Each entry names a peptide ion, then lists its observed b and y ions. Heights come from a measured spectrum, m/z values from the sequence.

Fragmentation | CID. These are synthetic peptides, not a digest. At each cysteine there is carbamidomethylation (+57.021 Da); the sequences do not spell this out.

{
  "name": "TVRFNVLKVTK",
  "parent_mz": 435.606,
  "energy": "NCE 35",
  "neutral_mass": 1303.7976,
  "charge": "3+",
  "MZ": [147.11,174.12,201.12,238.17,248.16,294.71,309.67,344.24,347.23,357.22,359.21,401.26,415.75,475.32,479.80,504.29,529.33,552.85,579.85,588.41,602.38,618.34,687.48,717.40,830.49,958.58],
  "int": [11,2,9,2,11,12,11,9,35,7,17,3,17,68,3,5,19,97,36,100,21,42,6,46,20,3],
  "ann": ["y1","y3²⁺","b2","y4²⁺","y2","y5²⁺","b5²⁺","y6²⁺","y3","b3","b6²⁺","y7²⁺","b7²⁺","y4","b8²⁺","b4","b9²⁺","y9²⁺","b10²⁺","y5","y10²⁺","b5","y6","b6","b7","b8"]
}

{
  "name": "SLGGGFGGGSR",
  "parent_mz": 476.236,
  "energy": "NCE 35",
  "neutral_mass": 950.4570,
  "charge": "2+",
  "MZ": [201.12,258.14,290.65,315.17,319.17,372.19,376.19,433.22,519.26,576.28,580.28,637.31,694.33,751.35],
  "int": [23,4,2,3,5,3,26,35,7,1,9,8,10,100],
  "ann": ["b2","b3","y6²⁺","b4","y3","b5","y4","y5","b6","b7","y6","y7","y8","y9"]
}

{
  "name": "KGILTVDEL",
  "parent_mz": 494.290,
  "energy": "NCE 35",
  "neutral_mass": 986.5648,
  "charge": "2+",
  "MZ": [261.14,299.21,364.22,376.17,412.29,428.74,475.24,513.34,576.29,612.41,689.37,727.43,856.48],
  "int": [5,6,2,16,34,15,19,19,19,41,7,26,100],
  "ann": ["y2","b3","b7²⁺","y3","b4","b8²⁺","y4","b5","y5","b6","y6","b7","b8"]
}

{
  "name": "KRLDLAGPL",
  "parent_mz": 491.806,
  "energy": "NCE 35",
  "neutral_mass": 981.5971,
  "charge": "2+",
  "MZ": [229.15,285.20,286.18,313.70,349.22,357.21,377.73,398.29,426.26,427.76,470.30,513.31,585.32,626.40,697.44,698.41,754.46,851.51,854.51],
  "int": [80,6,41,1,1,6,6,6,100,2,25,35,2,24,80,29,93,5,5],
  "ann": ["y2","b2","y3","b5²⁺","b6²⁺","y4","b7²⁺","b3","b8²⁺","y8²⁺","y5","b4","y6","b5","b6","y7","b7","b8","y8"]
}

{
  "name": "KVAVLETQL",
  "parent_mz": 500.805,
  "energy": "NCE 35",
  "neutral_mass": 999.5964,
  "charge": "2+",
  "MZ": [228.17,256.18,260.16,299.21,361.21,371.23,398.28,435.26,490.25,511.36,603.33,640.40,702.40,741.45,773.44,869.51,872.51],
  "int": [6,21,12,13,46,10,100,58,53,92,81,79,16,34,7,69,2],
  "ann": ["b2","b5²⁺","y2","b3","y3","b7²⁺","b4","b8²⁺","y4","b5","y5","b6","y6","b7","y7","b8","y8"]
}

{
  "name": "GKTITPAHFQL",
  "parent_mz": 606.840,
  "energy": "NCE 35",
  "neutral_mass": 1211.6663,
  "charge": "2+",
  "MZ": [186.12,251.16,260.16,287.17,299.68,335.20,356.69,400.26,403.73,407.23,477.26,501.30,514.28,541.29,544.29,578.33,598.36,615.32,669.39,712.38,806.45,813.43,926.51,953.52,1027.56],
  "int": [14,2,4,6,2,1,2,16,1,7,3,26,2,62,10,4,58,2,4,100,17,62,29,14,51],
  "ann": ["b2","b5²⁺","y2","b3","b6²⁺","b7²⁺","y6²⁺","b4","b8²⁺","y3","b9²⁺","b5","y9²⁺","b10²⁺","y4","y10²⁺","b6","y5","b7","y6","b8","y7","y8","b9","y9"]
}

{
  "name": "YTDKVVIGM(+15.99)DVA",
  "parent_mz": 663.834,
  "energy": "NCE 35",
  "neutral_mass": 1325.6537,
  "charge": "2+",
  "MZ": [265.12,304.15,380.15,451.19,508.24,531.78,569.78,582.30,607.31,619.31,621.29,706.38,720.36,819.46,876.48,947.52,1023.52,1062.55,1138.54],
  "int": [2,2,1,2,46,8,30,2,12,78,44,53,8,100,3,1,11,5,11],
  "ann": ["b2","y3","b3","y4","b4","y10²⁺","b10²⁺","y11²⁺","b5","b11²⁺","y6","b6","y7","b7","b8","y9","b9","y10","b10"]
}

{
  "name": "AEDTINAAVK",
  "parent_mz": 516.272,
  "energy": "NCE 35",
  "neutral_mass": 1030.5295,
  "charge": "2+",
  "MZ": [147.11,201.09,246.18,316.11,317.22,388.26,416.23,417.16,480.75,502.30,530.25,615.38,644.29,715.33,716.43,786.36,831.46,885.43],
  "int": [2,32,11,13,6,5,3,15,18,35,10,23,3,3,20,6,100,13],
  "ann": ["y1","b2","y2","b3","y3","y4","y8²⁺","b4","y9²⁺","y5","b5","y6","b6","b7","y7","b8","y8","b9"]
}

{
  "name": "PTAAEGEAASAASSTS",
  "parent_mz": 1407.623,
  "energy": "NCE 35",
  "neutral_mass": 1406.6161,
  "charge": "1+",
  "MZ": [452.20,470.22,523.24,527.25,610.27,656.29,681.30,727.33,752.34,798.36,881.38,885.39,938.41,956.43,1027.47,1067.45,1114.50,1138.49,1201.53,1209.52,1302.58,1310.57],
  "int": [4,12,2,7,20,33,11,52,18,79,4,71,95,69,100,15,83,14,29,3,53,3],
  "ann": ["y5","b5","y6","b6","y7","b7","y8","b8","y9","b9","y10","b10","y11","b11","b12","y12","b13","y13","b14","y14","b15","y15"]
}

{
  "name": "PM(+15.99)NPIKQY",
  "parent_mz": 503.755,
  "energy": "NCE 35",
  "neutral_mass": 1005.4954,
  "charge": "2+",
  "MZ": [182.08,245.10,310.14,349.19,359.14,381.71,413.22,438.23,455.23,456.19,551.32,569.28,648.37,697.37,762.41,825.43,909.45],
  "int": [29,32,27,2,32,12,48,34,4,5,4,43,35,100,46,14,4],
  "ann": ["y1","b2","y2","b6²⁺","b3","y6²⁺","b7²⁺","y3","y7²⁺","b4","y4","b5","y5","b6","y6","b7","y7"]
}

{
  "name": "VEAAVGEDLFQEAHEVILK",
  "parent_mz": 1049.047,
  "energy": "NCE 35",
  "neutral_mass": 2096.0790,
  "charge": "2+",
  "MZ": [300.16,371.19,373.28,470.26,472.35,527.28,601.39,607.33,656.33,663.87,721.39,738.45,748.85,771.35,785.91,809.49,813.38,814.42,862.91,863.95,884.44,899.47,919.45,934.99,938.53,975.99,999.51,1031.50,1066.59,1159.56,1213.66,1288.61,1326.74,1359.64,1441.77,1496.70,1570.81,1625.74,1627.83,1724.81,1726.90,1797.94,1837.90,1868.98,1950.98],
  "int": [3,12,10,9,13,3,14,2,7,9,5,30,3,10,10,38,14,51,7,50,17,40,7,74,45,7,11,32,33,7,79,8,52,7,47,20,17,17,100,30,17,3,26,2,8],
  "ann": ["b3","b4","y3","b5","y4","b6","y5","y10²⁺","b7","y11²⁺","y12²⁺","y6","b14²⁺","b8","y13²⁺","y7","b15²⁺","y14²⁺","b16²⁺","y15²⁺","b9","y16²⁺","b17²⁺","y17²⁺","y8","b18²⁺","y18²⁺","b10","y9","b11","y10","b12","y11","b13","y12","b14","y13","b15","y14","b16","y15","y16","b17","y17","b18"]
}

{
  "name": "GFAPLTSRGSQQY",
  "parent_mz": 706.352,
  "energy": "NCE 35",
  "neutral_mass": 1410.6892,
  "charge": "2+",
  "MZ": [276.13,486.27,551.79,568.79,587.32,604.31,674.35,738.35,825.38,926.43,1039.52,1136.57],
  "int": [1,3,1,100,5,25,13,10,12,12,2,9],
  "ann": ["b3","b5","b11²⁺","y10²⁺","b6","y11²⁺","b7","y6","y7","y8","y9","y10"]
}

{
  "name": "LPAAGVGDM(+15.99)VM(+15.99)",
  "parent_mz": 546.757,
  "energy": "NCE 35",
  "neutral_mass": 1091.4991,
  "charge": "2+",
  "MZ": [166.05,211.14,265.12,282.18,353.22,410.24,412.16,509.31,527.18,566.33,584.21,681.36,683.27,740.30,811.33,828.39,927.46],
  "int": [23,2,17,7,10,5,6,51,5,8,46,6,6,14,10,28,100],
  "ann": ["y1","b2","y2","b3","b4","b5","y3","b6","y4","b7","y5","b8","y6","y7","y8","b9","b10"]
}